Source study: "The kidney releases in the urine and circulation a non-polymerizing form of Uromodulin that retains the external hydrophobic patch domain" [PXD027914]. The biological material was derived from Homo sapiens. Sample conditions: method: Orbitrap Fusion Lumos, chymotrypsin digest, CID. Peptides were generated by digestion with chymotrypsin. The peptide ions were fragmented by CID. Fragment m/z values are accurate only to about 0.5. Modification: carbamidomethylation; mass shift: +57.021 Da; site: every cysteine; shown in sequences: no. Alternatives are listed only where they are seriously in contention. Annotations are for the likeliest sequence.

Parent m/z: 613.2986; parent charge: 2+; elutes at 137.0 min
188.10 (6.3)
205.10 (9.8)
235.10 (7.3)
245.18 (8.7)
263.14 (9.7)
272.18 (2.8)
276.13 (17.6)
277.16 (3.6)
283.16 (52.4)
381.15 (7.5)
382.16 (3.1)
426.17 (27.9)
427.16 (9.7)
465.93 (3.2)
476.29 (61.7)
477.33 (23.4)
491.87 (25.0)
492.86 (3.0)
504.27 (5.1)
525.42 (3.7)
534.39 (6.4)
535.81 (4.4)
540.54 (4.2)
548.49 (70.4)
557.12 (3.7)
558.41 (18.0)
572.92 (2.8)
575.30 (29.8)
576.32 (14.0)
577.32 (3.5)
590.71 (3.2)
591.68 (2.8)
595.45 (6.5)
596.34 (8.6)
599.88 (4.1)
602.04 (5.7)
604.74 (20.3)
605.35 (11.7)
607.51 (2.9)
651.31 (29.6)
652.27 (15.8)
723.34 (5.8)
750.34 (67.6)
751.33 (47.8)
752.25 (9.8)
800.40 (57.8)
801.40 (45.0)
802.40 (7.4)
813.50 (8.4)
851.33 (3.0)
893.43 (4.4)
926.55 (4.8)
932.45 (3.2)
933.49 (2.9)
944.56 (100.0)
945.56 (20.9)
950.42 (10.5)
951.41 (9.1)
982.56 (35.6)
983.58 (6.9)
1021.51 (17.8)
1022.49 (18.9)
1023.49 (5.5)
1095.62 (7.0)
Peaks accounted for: 750.34 (b7+); 476.29 (y4+); 800.40 (y8+); 575.30 (y5+); 651.31 (b6+); 426.17 (b3+); 477.33 (y4+ M+1); 1021.51 (b10+); 276.13 (y2+); 652.27 (b6+ M+1); 576.32 (y5+ M+1); 950.42 (b9+); 205.10 (y1+); 427.16 (b3+ M+1); 263.14 (b2+); 245.18 (b2-H2O+); 235.10 (a2+); 188.10 (y1-NH3+); 932.45 (b9-H2O+); 851.33 (b8+)
Suggested sequence: DFYPGAVTVAW, 99%
Theoretical neutral mass: 1224.5815 Da; Precursor error: +0.9 ppm; Intensity explained: 41%; Bonds covered: 7 of 10; Observed mass: 1224.583 Da